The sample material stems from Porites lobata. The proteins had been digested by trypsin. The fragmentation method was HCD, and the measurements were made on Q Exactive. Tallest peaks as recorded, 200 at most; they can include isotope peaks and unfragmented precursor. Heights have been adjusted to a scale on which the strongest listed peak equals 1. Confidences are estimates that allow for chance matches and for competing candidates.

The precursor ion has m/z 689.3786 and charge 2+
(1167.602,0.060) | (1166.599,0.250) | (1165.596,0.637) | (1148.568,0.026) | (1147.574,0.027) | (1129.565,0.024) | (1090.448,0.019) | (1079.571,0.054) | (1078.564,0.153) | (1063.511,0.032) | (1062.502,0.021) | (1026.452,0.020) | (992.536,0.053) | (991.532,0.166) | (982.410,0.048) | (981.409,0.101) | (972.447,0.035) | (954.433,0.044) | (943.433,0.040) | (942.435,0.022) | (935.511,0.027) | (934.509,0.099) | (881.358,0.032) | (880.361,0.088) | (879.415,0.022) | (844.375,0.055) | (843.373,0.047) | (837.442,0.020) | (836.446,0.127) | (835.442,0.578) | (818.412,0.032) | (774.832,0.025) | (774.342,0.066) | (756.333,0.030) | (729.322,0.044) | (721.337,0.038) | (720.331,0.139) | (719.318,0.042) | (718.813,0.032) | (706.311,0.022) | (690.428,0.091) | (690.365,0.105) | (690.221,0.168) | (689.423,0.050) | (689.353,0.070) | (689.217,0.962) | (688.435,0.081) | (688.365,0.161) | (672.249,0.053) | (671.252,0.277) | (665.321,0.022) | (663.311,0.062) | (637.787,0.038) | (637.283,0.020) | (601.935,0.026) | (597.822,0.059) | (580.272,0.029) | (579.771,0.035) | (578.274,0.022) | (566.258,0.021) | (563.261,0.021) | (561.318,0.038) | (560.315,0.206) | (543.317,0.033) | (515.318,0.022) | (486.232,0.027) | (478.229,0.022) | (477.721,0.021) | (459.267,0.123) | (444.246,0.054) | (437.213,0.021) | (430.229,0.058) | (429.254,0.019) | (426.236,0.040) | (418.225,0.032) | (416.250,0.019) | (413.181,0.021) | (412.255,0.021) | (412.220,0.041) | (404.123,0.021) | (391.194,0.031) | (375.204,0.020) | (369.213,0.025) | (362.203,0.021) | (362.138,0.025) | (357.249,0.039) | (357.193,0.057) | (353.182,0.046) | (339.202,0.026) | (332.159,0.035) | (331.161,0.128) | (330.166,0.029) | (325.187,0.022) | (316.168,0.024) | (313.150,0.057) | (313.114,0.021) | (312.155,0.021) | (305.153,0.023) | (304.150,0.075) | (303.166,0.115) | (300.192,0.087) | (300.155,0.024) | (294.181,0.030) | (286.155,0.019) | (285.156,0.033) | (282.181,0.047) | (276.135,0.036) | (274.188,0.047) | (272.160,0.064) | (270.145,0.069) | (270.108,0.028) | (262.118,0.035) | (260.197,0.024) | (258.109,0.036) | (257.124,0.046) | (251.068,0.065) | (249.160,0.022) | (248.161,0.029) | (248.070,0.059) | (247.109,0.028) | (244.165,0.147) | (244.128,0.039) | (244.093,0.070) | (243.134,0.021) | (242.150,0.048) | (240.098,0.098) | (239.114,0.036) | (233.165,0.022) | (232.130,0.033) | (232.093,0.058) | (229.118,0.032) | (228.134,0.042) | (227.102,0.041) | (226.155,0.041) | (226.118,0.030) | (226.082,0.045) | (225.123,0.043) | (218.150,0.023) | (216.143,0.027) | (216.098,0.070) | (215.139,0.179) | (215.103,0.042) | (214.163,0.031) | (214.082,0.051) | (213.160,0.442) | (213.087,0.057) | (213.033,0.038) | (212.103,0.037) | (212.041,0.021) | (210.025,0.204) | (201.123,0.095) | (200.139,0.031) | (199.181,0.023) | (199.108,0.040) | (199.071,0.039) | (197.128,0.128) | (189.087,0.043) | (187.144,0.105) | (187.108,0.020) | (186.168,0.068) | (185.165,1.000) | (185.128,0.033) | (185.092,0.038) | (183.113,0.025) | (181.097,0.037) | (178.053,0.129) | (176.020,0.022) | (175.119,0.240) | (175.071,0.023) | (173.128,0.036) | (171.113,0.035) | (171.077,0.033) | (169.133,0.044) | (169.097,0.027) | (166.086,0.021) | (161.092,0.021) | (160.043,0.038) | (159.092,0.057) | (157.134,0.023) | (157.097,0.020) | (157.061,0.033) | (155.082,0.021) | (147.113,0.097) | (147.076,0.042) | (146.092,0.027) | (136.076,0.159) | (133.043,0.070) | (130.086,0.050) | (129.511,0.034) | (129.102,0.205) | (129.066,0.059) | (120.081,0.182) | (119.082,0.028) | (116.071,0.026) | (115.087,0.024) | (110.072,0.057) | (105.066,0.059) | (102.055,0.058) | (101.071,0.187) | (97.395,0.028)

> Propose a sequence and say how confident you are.
VISSGVFQTGQVR
Match confidence: near certain
Next best: none found

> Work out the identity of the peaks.
m/z 175.119: y1
m/z 274.188: y2
m/z 459.267: y4
m/z 560.315: y5
m/z 835.442: y7
m/z 418.225: y7++
m/z 934.509: y8
m/z 991.532: y9
m/z 1078.564: y10
m/z 1165.596: y11
m/z 213.160: b2
m/z 300.192: b3
m/z 444.246: b5
m/z 543.317: b6
m/z 818.412: y7-NH3
m/z 282.181: b3-H2O
m/z 369.213: b4-H2O
m/z 426.236: b5-H2O
m/z 185.165: a2
m/z 416.250: a5
m/z 515.318: a6
m/z 129.102: int(GV-CO)
m/z 147.076: int(SS-CO)
m/z 157.061: int(SS-H2O)
m/z 157.097: int(GV)
m/z 173.128: int(IS-CO)
m/z 175.071: int(SS)
m/z 183.113: int(IS-H2O)
m/z 200.139: int(QV-CO)
m/z 201.123: int(IS)
m/z 214.082: int(SSG-H2O)
m/z 226.118: int(SGV-H2O)
m/z 228.134: int(QV)
m/z 232.093: int(SSG)
m/z 244.128: int(SGV)
m/z 276.135: int(FQ)
m/z 285.156: int(GQV)
m/z 331.161: int(SSGV)
m/z 375.204: int(VFQ)
m/z 101.071: immonium Q
m/z 120.081: immonium F
m/z 186.168: a2 isotope
m/z 214.163: b2 isotope
m/z 561.318: y5 isotope
m/z 836.446: y7 isotope
m/z 837.442: y7 2nd isotope
m/z 935.511: y8 isotope
m/z 992.536: y9 isotope
m/z 1079.571: y10 isotope
m/z 1166.599: y11 isotope
m/z 1167.602: y11 2nd isotope

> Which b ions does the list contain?
b2, b3, b5 and b6.